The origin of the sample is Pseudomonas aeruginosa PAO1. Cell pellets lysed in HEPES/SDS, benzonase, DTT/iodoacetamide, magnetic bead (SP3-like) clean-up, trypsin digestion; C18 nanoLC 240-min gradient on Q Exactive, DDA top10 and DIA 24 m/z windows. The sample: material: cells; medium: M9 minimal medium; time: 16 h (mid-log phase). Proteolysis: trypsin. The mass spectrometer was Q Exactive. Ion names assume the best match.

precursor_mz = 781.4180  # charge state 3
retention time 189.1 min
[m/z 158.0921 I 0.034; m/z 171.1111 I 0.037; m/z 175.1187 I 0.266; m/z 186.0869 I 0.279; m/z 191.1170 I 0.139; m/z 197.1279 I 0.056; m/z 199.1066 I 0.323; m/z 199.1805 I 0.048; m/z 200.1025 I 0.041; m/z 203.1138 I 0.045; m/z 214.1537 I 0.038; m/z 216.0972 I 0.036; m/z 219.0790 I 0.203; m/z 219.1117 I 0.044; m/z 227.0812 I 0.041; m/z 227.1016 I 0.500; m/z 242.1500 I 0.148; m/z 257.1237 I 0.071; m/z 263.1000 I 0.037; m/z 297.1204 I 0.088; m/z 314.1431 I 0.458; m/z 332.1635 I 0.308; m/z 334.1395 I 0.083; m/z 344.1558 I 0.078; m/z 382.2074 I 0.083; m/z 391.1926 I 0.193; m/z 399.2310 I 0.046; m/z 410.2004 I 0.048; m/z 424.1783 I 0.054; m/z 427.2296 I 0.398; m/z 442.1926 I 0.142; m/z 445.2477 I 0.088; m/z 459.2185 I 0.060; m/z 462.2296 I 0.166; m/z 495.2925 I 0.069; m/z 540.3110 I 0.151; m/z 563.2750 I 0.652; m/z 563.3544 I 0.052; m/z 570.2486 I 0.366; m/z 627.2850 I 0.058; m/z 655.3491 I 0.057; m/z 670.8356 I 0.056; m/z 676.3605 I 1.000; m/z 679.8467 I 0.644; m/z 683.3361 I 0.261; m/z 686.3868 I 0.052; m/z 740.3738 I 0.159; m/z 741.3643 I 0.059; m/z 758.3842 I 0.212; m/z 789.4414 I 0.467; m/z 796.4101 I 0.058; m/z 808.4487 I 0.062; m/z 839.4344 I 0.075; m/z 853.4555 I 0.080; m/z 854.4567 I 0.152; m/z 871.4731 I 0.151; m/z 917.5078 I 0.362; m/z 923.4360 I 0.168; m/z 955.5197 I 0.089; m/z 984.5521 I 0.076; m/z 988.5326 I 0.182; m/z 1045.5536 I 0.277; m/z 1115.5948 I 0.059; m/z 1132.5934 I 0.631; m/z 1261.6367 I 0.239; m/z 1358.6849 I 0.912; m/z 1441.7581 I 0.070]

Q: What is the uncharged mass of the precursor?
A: That works out to 2341.232 Da: (m/z − 1.00728) × 3.

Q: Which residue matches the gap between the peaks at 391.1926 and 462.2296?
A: Gap of 71.0370 observed, consistent with residue mass 71.0371 for alanine (A).

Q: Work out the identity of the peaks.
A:
m/z 175.1187: y1 +R
m/z 391.1926: y3 +SE
m/z 462.2296: y4 +A
m/z 563.2750: y5 +T
m/z 676.3605: y6 +L
m/z 789.4414: y7 +I
m/z 917.5078: y8 +Q
m/z 988.5326: y9 +A
m/z 1045.5536: y10 +G
m/z 1132.5934: y11 +S
m/z 1261.6367: y12 +E
m/z 1358.6849: y13 +P
m/z 679.8467: y13^2
m/z 186.0869: b2 +GQ
m/z 314.1431: b3 +Q
m/z 427.2296: b4 +L
m/z 540.3110: b5 +I
m/z 758.3842: b7 +SM
m/z 871.4731: b8 +L
m/z 984.5521: b9 +I
m/z 670.8356: y13-18^2
m/z 297.1204: b3-17
m/z 410.2004: b4-17
m/z 740.3738: b7-18
m/z 741.3643: b7-17
m/z 853.4555: b8-18
m/z 158.0921: a2
m/z 399.2310: a4
m/z 199.1066: internal-PE-28
m/z 200.1025: internal-AQ
m/z 214.1537: internal-QL-28
m/z 216.0972: internal-SGA
m/z 219.0790: internal-SM
m/z 227.1016: internal-PE
m/z 242.1500: internal-QL
m/z 257.1237: internal-QQ
m/z 332.1635: internal-ISM
m/z 344.1558: internal-SGAQ
m/z 442.1926: internal-PESGA
m/z 445.2477: internal-LISM
m/z 570.2486: internal-PESGAQ

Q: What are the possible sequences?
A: GQQLISMLIPESGAQILTASER
How sure: 0.99

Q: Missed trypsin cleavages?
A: No missed cleavages.

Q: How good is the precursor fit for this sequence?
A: Referenced to the computed m/z of 781.4177, the error is +0.4 ppm.